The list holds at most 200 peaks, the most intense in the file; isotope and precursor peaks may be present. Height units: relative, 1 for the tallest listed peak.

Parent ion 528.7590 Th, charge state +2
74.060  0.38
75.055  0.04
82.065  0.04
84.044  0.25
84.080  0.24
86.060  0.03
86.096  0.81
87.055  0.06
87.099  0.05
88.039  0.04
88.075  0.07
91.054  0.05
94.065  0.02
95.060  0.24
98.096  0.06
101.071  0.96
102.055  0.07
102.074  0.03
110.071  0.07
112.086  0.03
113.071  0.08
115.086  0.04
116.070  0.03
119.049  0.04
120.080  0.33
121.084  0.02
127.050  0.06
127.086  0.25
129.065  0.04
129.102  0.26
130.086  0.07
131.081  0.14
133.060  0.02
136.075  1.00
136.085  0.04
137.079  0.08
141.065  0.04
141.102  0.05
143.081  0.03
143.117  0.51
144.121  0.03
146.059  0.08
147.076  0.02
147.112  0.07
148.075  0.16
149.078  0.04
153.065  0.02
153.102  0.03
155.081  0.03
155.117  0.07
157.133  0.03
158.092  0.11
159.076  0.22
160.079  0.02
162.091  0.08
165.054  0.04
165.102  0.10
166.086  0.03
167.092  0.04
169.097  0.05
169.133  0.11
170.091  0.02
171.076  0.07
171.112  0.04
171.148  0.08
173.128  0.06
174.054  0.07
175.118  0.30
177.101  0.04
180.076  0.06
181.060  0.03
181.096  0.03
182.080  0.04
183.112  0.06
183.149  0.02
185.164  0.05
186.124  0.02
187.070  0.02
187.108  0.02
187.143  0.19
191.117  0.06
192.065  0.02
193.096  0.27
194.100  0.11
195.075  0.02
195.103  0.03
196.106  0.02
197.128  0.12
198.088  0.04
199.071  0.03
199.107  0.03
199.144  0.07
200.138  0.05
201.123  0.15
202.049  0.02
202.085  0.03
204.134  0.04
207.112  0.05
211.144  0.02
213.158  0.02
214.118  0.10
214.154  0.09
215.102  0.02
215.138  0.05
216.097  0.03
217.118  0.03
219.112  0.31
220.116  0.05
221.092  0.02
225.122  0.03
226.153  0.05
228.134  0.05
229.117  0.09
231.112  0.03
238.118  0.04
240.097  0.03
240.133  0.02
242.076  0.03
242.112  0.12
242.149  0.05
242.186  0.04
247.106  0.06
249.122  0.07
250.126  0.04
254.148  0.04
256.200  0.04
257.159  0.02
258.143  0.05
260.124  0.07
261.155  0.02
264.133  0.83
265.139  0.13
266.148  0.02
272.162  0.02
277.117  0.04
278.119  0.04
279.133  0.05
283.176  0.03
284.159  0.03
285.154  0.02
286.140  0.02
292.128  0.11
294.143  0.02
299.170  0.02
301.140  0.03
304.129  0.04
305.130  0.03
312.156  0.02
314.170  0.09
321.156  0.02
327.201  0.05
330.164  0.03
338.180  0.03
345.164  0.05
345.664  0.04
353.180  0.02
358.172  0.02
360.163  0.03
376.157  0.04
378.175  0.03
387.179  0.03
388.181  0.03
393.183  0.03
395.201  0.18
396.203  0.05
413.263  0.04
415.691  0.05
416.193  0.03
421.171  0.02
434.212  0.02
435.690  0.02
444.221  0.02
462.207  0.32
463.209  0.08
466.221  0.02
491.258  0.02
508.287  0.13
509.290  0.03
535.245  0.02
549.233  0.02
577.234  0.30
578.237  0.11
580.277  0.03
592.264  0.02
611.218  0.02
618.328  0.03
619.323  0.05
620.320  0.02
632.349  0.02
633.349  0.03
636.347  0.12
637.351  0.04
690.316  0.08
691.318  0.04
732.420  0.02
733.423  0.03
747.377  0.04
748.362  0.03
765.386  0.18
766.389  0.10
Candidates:
#1 (cam)-AYEQLGYR, 70%
Measured neutral mass: 1055.503 Da
Assigned peaks:
175.118 → y1 +R
338.180 → y2 +Y
395.201 → y3 +G
508.287 → y4 +L
636.347 → y5 +Q
765.386 → y6 +E
129.065 → b1 +(cam)-A
292.128 → b2 +Y
421.171 → b3 +E
549.233 → b4 +Q
158.092 → y1-NH3
321.156 → y2-NH3
378.175 → y3-NH3
491.258 → y4-NH3
619.323 → y5-NH3
747.377 → y6-H2O
748.362 → y6-NH3
101.071 → a1
264.133 → a2
299.170 → QLG internal
84.044 → imm. E-H2O
86.096 → imm. L/I
102.055 → imm. E
112.086 → imm. R-NH3
136.075 → imm. Y
87.099 → imm. L/I iso1
102.074 → a1 iso1
137.079 → imm. Y iso1
265.139 → a2 iso1
396.203 → y3 iso1
509.290 → y4 iso1
637.351 → y5 iso1
766.389 → y6 iso1

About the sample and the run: Digestion was done with trypsin. Note that fragmentation was by HCD.